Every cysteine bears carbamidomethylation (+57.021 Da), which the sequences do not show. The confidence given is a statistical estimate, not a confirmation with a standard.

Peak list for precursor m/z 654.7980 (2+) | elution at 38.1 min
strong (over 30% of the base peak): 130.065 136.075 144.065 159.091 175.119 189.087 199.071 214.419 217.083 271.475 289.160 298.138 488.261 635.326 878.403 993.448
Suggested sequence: DTVDQDFAQNR
How sure: 0.90
PTMs: none
Monoisotopic mass: 1307.5742 Da
Explained intensity: 63%
Bond coverage: 7 of 10
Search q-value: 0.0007
Residues whose order the peaks leave open: D1-T2, Q5-D6, A8-Q9
Assigned peaks:
175.119 y1
289.160 y2
488.261 y4
635.326 y5
878.403 y7
993.448 y8
217.083 b2
199.071 b2-H2O
298.138 b3-H2O
189.087 a2

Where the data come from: The sample derives from Microbacterium sp. LEw-1055. The peptides result from digestion with trypsin. Mass spectrometer used: Q Exactive HF.